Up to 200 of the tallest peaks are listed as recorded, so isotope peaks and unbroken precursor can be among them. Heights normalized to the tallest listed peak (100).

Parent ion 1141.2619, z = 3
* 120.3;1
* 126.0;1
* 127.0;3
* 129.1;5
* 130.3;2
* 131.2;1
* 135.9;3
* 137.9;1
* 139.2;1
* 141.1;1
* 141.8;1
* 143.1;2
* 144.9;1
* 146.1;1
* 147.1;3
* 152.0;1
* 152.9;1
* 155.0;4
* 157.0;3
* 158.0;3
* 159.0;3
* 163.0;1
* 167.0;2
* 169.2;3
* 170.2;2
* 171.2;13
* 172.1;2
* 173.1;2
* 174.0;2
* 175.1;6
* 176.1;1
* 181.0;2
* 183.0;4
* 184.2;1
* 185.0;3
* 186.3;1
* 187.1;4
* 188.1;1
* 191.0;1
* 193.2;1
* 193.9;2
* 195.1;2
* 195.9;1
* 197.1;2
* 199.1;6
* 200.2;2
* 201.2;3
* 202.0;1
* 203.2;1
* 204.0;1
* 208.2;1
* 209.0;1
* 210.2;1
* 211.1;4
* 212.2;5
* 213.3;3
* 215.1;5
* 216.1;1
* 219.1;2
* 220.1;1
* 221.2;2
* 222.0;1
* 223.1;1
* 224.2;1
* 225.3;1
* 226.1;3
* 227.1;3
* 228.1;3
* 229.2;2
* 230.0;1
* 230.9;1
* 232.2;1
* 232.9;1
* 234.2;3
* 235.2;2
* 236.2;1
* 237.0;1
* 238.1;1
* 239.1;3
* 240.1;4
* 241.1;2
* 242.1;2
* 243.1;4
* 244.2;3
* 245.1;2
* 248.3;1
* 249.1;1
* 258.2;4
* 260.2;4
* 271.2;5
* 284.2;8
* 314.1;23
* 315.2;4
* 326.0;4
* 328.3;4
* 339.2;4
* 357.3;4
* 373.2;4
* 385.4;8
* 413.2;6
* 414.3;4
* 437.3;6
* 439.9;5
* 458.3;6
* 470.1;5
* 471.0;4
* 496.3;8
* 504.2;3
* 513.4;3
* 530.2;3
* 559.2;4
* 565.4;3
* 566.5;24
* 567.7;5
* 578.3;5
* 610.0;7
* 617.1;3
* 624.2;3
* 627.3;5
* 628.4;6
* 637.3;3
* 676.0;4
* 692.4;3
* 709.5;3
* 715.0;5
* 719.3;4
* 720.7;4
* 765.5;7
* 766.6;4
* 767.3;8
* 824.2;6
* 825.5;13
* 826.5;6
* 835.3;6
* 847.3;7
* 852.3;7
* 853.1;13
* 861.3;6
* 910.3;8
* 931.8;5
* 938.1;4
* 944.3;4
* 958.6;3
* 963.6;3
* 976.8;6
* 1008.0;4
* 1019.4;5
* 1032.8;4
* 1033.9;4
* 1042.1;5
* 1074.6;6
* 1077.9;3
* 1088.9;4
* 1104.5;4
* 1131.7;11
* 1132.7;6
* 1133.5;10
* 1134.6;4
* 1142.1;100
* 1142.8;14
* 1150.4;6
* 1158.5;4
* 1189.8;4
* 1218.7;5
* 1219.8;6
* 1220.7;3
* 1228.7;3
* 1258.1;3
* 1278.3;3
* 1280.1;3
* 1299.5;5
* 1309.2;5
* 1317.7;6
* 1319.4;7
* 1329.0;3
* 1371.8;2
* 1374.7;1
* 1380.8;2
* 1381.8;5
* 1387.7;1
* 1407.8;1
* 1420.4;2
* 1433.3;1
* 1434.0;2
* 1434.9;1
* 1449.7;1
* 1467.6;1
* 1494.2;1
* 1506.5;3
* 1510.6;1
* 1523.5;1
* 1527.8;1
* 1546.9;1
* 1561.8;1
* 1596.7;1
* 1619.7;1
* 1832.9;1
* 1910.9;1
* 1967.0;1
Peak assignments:
171.2,a2
175.1,y1
199.1,b2
271.2,y2-NH3
314.1,b3
496.3,y4
566.5,y11²⁺
610.0,y12²⁺
765.5,y7
766.6,y7+i
825.5,b9
826.5,b9+i
1131.7,y11
1132.7,y11+i
1218.7,y12
1317.7,y13
1381.8,b15
1433.3,y29²⁺
1527.8,y15-H2O
Likeliest peptide: VVDVSGPNGPTTASVSTGHLLDVSPPGDGVIAHLR [probable]
Calculated mass: 3420.7637 Da
Error: +0.0 ppm
Explained intensity: 20%
Backbone bonds with an ion: 11 of 34
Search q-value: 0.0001
Protein match: Type 1 encapsulin shell protein (MSMEG_5830, A0R4H0)
Protein positions: 36-70
Species: Mycolicibacterium smegmatis
Measured neutral mass: 3420.764 Da

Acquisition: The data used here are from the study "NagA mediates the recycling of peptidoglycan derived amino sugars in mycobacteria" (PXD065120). Source species: Mycolicibacterium smegmatis. Sample details: material: whole cells; medium: Middlebrook 7H9; time: mid-exponential phase (OD600 0.8); genotype: wild type. The sample was digested using trypsin. The experiment used Orbitrap Fusion as its mass spectrometer. Fragment masses are of low resolution, good to about 0.5 m/z.